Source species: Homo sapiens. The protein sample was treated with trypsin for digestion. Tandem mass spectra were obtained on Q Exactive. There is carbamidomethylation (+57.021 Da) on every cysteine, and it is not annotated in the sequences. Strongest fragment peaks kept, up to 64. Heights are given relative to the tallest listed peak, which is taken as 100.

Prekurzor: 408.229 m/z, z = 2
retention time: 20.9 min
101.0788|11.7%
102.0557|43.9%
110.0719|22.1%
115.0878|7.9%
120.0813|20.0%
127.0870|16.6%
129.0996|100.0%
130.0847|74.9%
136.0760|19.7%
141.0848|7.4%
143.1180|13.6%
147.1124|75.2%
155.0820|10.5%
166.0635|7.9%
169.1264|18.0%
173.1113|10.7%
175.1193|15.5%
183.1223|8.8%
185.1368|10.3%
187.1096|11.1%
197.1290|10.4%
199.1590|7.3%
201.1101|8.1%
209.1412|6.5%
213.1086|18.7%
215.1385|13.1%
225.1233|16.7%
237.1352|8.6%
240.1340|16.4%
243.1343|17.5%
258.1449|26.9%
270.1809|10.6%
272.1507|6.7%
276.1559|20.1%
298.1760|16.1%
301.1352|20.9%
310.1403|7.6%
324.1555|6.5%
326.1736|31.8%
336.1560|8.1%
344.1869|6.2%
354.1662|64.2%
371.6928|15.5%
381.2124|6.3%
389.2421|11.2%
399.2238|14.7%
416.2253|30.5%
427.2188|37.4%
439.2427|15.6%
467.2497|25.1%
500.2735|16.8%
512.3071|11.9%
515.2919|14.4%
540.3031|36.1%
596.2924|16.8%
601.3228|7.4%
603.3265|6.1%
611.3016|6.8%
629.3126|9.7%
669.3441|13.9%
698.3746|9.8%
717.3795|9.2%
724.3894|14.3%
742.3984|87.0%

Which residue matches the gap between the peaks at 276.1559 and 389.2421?
The difference is 113.0862, which corresponds to leucine or isoleucine (L/I), residue mass 113.0841.

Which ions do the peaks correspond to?
imm(E): 102.0557
y(1)-NH3: 130.0847
y(1): 147.1124
y(2)-H2O: 258.1449
a(3): 270.1809
y(2): 276.1559
b(3): 298.1760
internal-VPE: 326.1736
y(3): 389.2421
precursor-H2O++: 399.2238
b(4): 427.2188
y(4)-H2O: 500.2735
a(5): 512.3071
b(5): 540.3031
b(6): 669.3441

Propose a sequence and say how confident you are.
TVPEIEK (prob. 95%)